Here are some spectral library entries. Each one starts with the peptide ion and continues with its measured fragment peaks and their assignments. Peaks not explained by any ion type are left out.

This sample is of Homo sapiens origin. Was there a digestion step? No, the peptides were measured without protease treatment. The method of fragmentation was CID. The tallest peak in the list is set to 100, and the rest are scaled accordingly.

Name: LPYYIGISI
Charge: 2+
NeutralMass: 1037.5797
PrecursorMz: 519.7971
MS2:
1) 201.122 [4.10] (y2-H2O)
2) 219.133 [47.96] (y2)
3) 371.228 [2.22] (y4-H2O)
4) 389.239 [13.91] (y4)
5) 497.238 [4.01] (internal YYIG)
6) 502.323 [6.94] (y5)
7) 537.270 [5.97] (b4)
8) 650.354 [23.17] (b5)
9) 707.378 [1.95] (b6)
10) 820.459 [100.00] (b7)
11) 889.480 [4.94] (b8-H2O)
12) 907.490 [20.97] (b8)
//
Confidence: very strong

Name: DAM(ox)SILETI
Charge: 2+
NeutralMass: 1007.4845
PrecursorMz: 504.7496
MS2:
1) 159.076 [2.98] (a2)
2) 187.071 [2.99] (b2)
3) 215.139 [3.88] (y2-H2O)
4) 233.149 [36.55] (y2)
5) 316.096 [3.87] (b3-H2O)
6) 334.106 [6.21] (b3)
7) 344.181 [19.79] (y3-H2O)
8) 362.191 [56.40] (y3)
9) 403.128 [2.22] (b4-H2O)
10) 421.137 [3.44] (b4)
11) 457.265 [24.10] (y4-H2O)
12) 475.276 [100.00] (y4)
13) 516.212 [47.58] (b5-H2O)
14) 534.222 [87.01] (b5)
15) 570.351 [2.48] (y5-H2O)
16) 588.357 [2.01] (y5)
17) 629.296 [8.27] (b6-H2O)
18) 647.306 [84.57] (b6)
19) 657.381 [24.73] (y6-H2O)
20) 675.392 [4.10] (y6)
21) 758.339 [5.73] (b7-H2O)
22) 776.349 [55.08] (b7)
23) 804.416 [15.87] (y7-H2O)
24) 859.384 [11.27] (b8-H2O)
25) 877.394 [45.65] (b8)
//
Confidence: very strong

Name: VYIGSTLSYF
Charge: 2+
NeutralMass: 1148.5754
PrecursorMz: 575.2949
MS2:
1) 166.086 [19.99] (y1)
2) 223.107 [12.43] (internal SY-CO)
3) 235.144 [5.67] (a2)
4) 249.159 [32.03] (internal YI-CO)
5) 251.102 [18.13] (internal SY)
6) 263.138 [15.09] (b2)
7) 277.154 [26.34] (internal YI)
8) 329.149 [41.57] (y2)
9) 364.186 [6.51] (internal LSY)
10) 376.222 [18.70] (b3)
11) 416.181 [54.37] (y3)
12) 433.245 [9.65] (b4)
13) 502.265 [17.08] (b5-H2O)
14) 520.276 [72.40] (b5)
15) 529.265 [46.75] (y4)
16) 603.314 [11.56] (b6-H2O)
17) 621.324 [37.60] (b6)
18) 630.312 [100.00] (y5)
19) 716.397 [13.35] (b7-H2O)
20) 717.343 [13.51] (y6)
21) 734.407 [74.97] (b7)
22) 774.367 [41.66] (y7)
23) 803.428 [13.42] (b8-H2O)
24) 821.438 [25.24] (b8)
25) 887.453 [6.76] (y8)
26) 966.494 [29.87] (b9-H2O)
27) 984.505 [65.96] (b9)
//
Confidence: very strong

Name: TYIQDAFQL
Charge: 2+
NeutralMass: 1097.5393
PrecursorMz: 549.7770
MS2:
1) 237.123 [20.56] (a2)
2) 242.149 [19.89] (y2-H2O)
3) 243.133 [12.17] (y2-NH3)
4) 260.160 [27.36] (y2)
5) 265.118 [39.34] (b2)
6) 378.202 [77.93] (b3)
7) 390.202 [6.32] (y3-NH3)
8) 407.228 [69.64] (y3)
9) 462.197 [11.43] (internal QDAF)
10) 478.265 [12.38] (y4)
11) 506.260 [44.10] (b4)
12) 576.264 [4.98] (y5-NH3)
13) 593.293 [34.42] (y5)
14) 621.287 [15.22] (b5)
15) 674.311 [7.32] (b6-H2O)
16) 692.323 [100.00] (b6)
17) 721.345 [6.68] (y6)
18) 822.370 [4.93] (b7-NH3)
19) 839.392 [69.00] (b7)
20) 950.430 [4.76] (b8-NH3)
//
Confidence: very strong